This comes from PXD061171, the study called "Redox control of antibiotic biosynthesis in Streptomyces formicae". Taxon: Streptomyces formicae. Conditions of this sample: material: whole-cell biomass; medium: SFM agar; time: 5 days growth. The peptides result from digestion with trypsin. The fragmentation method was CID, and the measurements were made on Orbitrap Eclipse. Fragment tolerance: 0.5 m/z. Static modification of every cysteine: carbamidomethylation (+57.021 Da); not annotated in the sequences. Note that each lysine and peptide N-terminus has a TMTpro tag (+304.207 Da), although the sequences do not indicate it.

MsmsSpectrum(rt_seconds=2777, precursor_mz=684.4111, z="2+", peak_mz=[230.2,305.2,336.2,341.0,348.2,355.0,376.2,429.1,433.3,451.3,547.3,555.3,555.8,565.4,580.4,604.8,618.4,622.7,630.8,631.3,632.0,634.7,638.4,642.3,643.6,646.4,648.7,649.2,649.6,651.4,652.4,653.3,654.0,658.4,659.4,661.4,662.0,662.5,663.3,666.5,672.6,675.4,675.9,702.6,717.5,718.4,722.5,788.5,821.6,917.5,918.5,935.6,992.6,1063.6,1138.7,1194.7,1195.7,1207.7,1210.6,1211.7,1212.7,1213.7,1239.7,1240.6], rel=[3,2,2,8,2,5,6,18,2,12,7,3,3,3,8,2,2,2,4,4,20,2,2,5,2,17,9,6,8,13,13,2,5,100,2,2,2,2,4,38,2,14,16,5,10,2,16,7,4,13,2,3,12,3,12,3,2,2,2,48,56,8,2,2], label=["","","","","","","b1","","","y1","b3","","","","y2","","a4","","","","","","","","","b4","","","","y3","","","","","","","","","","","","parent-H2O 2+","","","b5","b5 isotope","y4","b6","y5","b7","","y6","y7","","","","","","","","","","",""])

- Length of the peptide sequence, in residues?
  Residues: 8.

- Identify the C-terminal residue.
  K, lysine.

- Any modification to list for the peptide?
  None to report.

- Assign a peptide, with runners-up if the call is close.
  AGNVAAEK - near certain

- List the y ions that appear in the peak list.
  y1, y2, y3, y4, y5, y6 and y7.

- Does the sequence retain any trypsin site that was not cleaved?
  Missed cleavages: none.

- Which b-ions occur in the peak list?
  b1, b3, b4, b5, b6 and b7.